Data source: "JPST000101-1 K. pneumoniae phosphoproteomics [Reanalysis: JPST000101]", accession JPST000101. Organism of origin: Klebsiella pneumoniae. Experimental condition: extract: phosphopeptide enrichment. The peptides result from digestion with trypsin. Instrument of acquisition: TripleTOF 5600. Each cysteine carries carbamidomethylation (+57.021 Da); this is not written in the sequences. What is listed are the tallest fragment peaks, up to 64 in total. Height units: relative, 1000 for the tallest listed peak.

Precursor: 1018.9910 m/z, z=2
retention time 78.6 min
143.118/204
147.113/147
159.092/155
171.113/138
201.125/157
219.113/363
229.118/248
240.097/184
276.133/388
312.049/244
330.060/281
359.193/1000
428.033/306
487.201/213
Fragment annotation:
y1 +K 147.113
y3 +PD 359.193
b2 +FA 219.113
b3 +G 276.133
internal GI-CO 143.118
internal GI 171.113
internal ID-CO 201.125
internal ID 229.118
Proposed sequence: FAGIDVFDIEVDELDPDK
Confidence: weak
Precursor neutral mass: 2035.967 Da